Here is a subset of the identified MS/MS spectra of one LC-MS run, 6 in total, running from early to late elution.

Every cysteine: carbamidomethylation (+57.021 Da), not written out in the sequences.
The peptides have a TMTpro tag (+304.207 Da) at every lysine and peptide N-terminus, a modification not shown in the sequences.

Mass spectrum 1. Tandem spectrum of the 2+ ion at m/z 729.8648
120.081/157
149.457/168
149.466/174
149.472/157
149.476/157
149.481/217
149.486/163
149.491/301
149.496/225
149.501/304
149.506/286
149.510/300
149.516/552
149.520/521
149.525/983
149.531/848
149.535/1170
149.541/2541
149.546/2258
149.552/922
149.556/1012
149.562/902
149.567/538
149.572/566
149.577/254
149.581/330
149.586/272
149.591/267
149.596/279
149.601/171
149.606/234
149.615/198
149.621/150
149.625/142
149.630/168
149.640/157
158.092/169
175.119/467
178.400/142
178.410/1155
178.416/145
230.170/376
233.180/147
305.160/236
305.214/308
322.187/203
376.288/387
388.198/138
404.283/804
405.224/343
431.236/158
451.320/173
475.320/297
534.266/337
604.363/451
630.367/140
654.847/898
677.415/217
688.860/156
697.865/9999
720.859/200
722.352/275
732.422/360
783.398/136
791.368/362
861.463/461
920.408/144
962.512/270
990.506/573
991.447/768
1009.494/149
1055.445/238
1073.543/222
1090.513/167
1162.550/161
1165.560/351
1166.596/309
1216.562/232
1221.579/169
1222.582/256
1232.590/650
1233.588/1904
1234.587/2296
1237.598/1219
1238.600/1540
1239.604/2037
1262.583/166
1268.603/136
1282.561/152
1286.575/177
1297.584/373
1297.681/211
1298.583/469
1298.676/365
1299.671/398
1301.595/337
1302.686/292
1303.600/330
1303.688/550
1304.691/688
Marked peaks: precursor-CH4SO^2+ 697.865, b1 404.283, y8-CH4SO 991.447, b6 990.506, y1 175.119, b5 861.463, b3 604.363, a1 376.288, y6-CH4SO 791.368, b4 732.422, y3-CH4SO 405.224, y4-CH4SO 534.266, cleaved tag 305.214, b2 475.320, a6 962.512, y8 1055.445, y2-NH3 305.160, b7-CH4SO 1073.543, y2 322.187, precursor-H2O^2+ 720.859, y1-NH3 158.092, immonium F 120.081, y7-CH4SO 920.408
ID: VAEQEEM[+15.9949]FR
Match confidence: strong, 90%
Could also be: n/a
Modifications: oxidation on M7 | Explained intensity: 32% | Bond coverage: 8 of 8 | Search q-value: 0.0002 | From protein: Inter-alpha-trypsin inhibitor heavy chain H4 (ITIH4, Q3T052) | Protein positions: 527-535 | Residues the ladder does not order: none

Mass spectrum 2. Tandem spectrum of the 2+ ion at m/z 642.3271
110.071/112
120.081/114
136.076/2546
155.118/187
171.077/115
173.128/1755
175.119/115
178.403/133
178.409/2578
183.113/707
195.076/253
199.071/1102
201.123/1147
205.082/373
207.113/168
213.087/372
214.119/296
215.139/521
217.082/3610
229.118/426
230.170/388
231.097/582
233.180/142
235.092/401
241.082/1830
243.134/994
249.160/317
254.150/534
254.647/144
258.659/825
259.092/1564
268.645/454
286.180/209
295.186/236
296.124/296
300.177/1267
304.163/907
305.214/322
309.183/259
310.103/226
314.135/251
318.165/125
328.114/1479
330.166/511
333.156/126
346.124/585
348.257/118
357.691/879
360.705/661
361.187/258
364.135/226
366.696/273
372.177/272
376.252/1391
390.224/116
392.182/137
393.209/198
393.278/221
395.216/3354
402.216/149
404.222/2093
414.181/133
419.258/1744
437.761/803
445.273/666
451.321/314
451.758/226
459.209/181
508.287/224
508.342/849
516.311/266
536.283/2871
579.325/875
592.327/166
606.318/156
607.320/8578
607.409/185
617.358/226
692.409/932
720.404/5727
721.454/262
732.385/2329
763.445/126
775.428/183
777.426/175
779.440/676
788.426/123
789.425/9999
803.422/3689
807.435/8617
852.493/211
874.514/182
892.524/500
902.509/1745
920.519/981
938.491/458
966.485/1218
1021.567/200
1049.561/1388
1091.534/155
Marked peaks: b5-H2O 789.425, b5 807.435, b3 607.320, b4 720.404, y2-H2O 217.082, b2 536.283, EE-H2O internal 241.082, LS-CO internal 173.128, b6-H2O 902.509, EE internal 259.092, b1 376.252, b7 1049.561, LS internal 201.123, IE internal 243.134, b6 920.519, a4 692.409, a3 579.325, LS-H2O internal 183.113, a5 779.440, y3-H2O 346.124, EE-CO internal 231.097, IE-CO internal 215.139, SIE internal 330.166, a6 892.524, y2 235.092, cleaved tag 305.214, IEE internal 372.177, y3 364.135, a2 508.287, a7 1021.567, y4-H2O 459.209, a1 348.257
ID: ACALSIEES
Match confidence: very strong, 99%
Could also be: n/a
Modifications: only the fixed ones | Explained intensity: 60% | Bond coverage: 7 of 8 | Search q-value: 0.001 | From protein: Succinate dehydrogenase [ubiquinone] flavoprotein subunit, mitochondrial (SDHA, P31040) | Protein positions: 466-474 | Residues the ladder does not order: E8-S9

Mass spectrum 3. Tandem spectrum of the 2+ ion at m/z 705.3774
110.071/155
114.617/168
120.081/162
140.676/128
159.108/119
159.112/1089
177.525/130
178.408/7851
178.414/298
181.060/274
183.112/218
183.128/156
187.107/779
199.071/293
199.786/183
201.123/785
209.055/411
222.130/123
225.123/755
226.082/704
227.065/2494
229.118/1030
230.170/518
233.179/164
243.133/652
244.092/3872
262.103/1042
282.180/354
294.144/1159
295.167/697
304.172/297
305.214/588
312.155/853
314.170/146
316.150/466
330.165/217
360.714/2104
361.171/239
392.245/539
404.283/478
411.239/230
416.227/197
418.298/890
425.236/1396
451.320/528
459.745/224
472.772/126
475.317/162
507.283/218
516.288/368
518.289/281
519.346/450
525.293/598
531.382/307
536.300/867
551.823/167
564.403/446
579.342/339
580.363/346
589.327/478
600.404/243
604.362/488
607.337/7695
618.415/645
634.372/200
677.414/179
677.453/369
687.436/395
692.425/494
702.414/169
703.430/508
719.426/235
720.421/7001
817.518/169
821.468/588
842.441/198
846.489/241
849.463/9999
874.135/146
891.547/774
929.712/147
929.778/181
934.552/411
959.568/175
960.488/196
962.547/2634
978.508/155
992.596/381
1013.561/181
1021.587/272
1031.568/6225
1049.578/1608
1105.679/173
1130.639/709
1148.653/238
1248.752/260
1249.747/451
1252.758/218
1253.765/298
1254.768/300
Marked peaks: b6 849.463, b4 607.337, b5 720.421, b8-H2O 1031.568, y2-H2O 244.092, b7 962.547, b8 1049.578, SV-CO internal 159.112, y2 262.103, VE internal 229.118, b3 536.300, ELS-H2O internal 312.155, LS internal 201.123, SV internal 187.107, LE-H2O internal 225.123, b9-H2O 1130.639, LE internal 243.133, cleaved tag 305.214, a6 821.468, b1 392.245, a5 692.425, b4-H2O 589.327, SVE internal 316.150, a7 934.552, a4 579.342, b3-H2O 518.289, a8 1021.587, y3 361.171, b9 1148.653, LS-H2O internal 183.112, ELS internal 330.165, b5-H2O 702.414, ALE internal 314.170
ID: SGSALELSVEN
Match confidence: very strong, 99%
Could also be: n/a
Modifications: only the fixed ones | Explained intensity: 61% | Bond coverage: 8 of 10 | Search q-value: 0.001 | From protein: Protein phosphatase 1B (PPM1B, O75688) | Protein positions: 91-101 | Residues the ladder does not order: G2-S3, E10-N11

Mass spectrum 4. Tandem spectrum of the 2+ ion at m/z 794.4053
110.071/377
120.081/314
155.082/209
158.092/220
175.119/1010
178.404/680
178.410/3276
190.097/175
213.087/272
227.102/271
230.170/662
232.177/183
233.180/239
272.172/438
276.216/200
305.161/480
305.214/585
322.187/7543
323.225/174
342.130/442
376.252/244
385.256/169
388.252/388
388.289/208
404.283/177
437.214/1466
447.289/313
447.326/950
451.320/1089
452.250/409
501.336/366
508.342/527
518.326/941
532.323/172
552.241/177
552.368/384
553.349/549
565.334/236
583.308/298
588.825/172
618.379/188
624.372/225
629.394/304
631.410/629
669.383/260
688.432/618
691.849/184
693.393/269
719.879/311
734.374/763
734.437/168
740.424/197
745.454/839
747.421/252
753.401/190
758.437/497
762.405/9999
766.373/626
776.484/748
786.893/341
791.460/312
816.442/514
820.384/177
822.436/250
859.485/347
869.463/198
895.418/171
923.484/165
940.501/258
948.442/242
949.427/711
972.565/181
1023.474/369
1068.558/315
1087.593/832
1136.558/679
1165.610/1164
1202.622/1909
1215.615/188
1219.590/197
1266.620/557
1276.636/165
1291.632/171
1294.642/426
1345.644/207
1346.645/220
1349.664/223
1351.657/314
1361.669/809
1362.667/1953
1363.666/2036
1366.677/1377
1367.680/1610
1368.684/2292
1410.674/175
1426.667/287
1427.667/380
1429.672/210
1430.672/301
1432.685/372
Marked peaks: precursor-CH4SO^2+ 762.405, y2 322.187, b8-CH4SO 1202.622, y3 437.214, y1 175.119, b7-CH4SO 1087.593, y9 1136.558, y6 766.373, cleaved tag 305.214, b8 1266.620, b4-CH4SO 758.437, y2-NH3 305.161, b1 452.250, y8 1023.474, b2-CH4SO 501.336, b5-CH4SO 859.485, immonium F 120.081, b3-CH4SO 629.394, b3 693.393, b4 822.436, b2 565.334, y1-NH3 158.092, b6-CH4SO 972.565, y4 552.241, y7 895.418, b5 923.484
ID: M[+15.9949]IQETLDDFR
Match confidence: very strong, 99%
Could also be: n/a
Modifications: oxidation on M1 | Explained intensity: 44% | Bond coverage: 9 of 9 | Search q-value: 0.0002 | From protein: Protein NEDD1 (NEDD1, Q8NHV4) | Protein positions: 595-604 | Residues the ladder does not order: none

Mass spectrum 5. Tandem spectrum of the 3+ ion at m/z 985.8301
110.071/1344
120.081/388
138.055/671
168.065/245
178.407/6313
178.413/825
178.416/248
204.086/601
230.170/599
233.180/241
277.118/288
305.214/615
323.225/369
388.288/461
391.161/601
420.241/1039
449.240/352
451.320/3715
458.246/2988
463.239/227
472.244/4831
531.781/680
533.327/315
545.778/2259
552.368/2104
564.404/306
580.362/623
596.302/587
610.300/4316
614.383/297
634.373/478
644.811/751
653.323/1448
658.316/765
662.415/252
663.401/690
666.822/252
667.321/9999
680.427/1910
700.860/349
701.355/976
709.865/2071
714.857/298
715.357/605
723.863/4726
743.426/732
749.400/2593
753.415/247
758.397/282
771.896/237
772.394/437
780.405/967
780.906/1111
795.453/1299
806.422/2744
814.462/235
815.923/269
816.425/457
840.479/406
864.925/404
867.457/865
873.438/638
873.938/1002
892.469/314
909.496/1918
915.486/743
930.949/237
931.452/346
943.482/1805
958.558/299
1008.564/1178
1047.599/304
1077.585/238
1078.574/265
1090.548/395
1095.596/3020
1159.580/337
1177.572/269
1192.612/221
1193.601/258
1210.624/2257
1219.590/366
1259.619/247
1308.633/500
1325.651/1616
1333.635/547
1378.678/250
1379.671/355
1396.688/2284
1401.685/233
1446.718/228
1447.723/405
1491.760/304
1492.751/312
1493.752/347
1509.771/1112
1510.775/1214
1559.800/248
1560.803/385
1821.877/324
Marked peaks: b9^2+ 667.321, b6^2+ 472.244, b10^2+ 723.863, b8^2+ 610.300, y1 451.320, y7 1095.596, b5 806.422, b4 749.400, y10 1396.688, b7^2+ 545.778, y8 1210.624, y2 552.368, y5 909.496, y3 680.427, b6 943.482, y9 1325.651, immonium H 110.071, y4 795.453, y11 iso1 1510.775, y6 1008.564, y11 1509.771, b11^2+ iso1 780.906, b1 420.241, b13^2+ iso1 873.938, b11^2+ 780.405, b9-H2O^2+ 658.316, a6 915.486, y3-NH3 663.401, b13^2+ 873.438, cleaved tag 305.214, FEN internal 391.161, b9 1333.635, y9-NH3 1308.633, b3 634.373, b12^2+ iso1 816.425, b11-NH3^2+ iso1 772.394, b13-NH3^2+ 864.925, b7 1090.548, immonium F 120.081, b11 iso1 1560.803, b8 1219.590, y10-NH3 1379.671, y11-NH3 iso1 1493.752, b14^2+ iso1 931.452, b2 533.327, y5-NH3 892.469, y11-NH3 1492.751, y11-H2O 1491.760, b10-H2O^2+ 714.857, FE internal 277.118, b12^2+ 815.923, y7-NH3 1078.574, y8-NH3 1193.601, y3-H2O 662.415, y10-H2O 1378.678, b11 1559.800, y20-H2O^2+ 1259.619, y7-H2O 1077.585, b11-NH3^2+ 771.896, b14^2+ 930.949, b10 1446.718, b6-H2O^2+ 463.239, y8-H2O 1192.612
ID: DLTDGHFENILADN[+0.9840]SVNDQTK
Match confidence: very strong, 99%
Could also be: n/a
Modifications: deamidation on N14 | Explained intensity: 73% | Bond coverage: 20 of 20 | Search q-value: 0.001 | From protein: Serpin B5 (SERPINB5, P36952) | Protein positions: 138-158 | Residues the ladder does not order: none

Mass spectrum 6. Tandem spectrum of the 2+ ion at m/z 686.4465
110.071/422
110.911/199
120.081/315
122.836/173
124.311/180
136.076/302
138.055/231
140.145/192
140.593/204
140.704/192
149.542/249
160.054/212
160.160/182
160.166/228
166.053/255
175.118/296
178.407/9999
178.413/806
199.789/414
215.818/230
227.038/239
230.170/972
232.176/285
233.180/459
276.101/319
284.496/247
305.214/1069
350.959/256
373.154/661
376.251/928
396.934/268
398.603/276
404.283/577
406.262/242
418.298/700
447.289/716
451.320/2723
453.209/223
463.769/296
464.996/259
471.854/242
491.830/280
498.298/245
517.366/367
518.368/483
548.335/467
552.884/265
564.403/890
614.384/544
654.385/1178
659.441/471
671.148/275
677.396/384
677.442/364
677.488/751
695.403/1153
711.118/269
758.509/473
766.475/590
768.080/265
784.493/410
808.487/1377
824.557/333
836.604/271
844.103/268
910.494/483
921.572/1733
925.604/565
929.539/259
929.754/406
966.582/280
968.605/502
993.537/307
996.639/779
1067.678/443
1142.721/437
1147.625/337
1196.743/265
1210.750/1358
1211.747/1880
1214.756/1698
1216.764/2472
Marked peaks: y1 451.320, b6 921.572, b5 808.487, b4 695.403, cleaved tag 305.214, b1 376.251, y2 564.403, y6 996.639, y3 677.488, b2 447.289, y5 925.604, b3 548.335, b4-H2O 677.396, precursor-H2O^2+ 677.442, y4 824.557, immonium F 120.081
ID: AATFLIK
Match confidence: very strong, 99%
Could also be: n/a
Modifications: only the fixed ones | Explained intensity: 27% | Bond coverage: 6 of 6 | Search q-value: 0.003 | From protein: Rabankyrin-5 (ANKFY1, Q9P2R3) | Protein positions: 304-310 | Residues the ladder does not order: none

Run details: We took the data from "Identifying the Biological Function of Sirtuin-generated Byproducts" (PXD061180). The sample analysed here came from Homo sapiens. The protease here was trypsin. The mass spectrometer used was Orbitrap Fusion Lumos, with HCD as the fragmentation method.